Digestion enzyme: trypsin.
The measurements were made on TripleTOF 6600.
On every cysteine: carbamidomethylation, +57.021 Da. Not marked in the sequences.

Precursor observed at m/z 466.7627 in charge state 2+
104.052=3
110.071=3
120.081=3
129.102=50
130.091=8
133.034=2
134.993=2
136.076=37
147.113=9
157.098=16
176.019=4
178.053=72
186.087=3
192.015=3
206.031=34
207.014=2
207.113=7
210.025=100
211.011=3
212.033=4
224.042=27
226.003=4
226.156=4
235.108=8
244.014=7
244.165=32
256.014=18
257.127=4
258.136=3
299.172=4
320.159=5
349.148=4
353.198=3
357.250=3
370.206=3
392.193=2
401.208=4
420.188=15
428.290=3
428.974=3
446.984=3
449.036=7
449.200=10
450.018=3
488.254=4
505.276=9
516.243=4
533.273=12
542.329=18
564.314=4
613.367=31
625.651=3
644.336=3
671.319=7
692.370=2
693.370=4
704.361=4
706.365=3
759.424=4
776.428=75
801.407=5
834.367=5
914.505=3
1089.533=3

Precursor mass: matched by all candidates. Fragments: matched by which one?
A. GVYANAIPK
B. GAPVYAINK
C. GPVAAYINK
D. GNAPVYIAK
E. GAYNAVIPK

Best fit: A

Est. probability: 0.99
Labelled peaks: 147.113 (y1), 244.165 (y2), 357.250 (y3), 428.290 (y4), 542.329 (y5), 613.367 (y6), 776.428 (y7), 157.098 (b2), 320.159 (b3), 226.156 (y2-H2O), 129.102 (a2), 257.127 (internal ANA), 299.172 (internal NAI), 349.148 (internal YAN), 370.206 (internal ANAI), 420.188 (internal YANA), 136.076 (Imm-Y)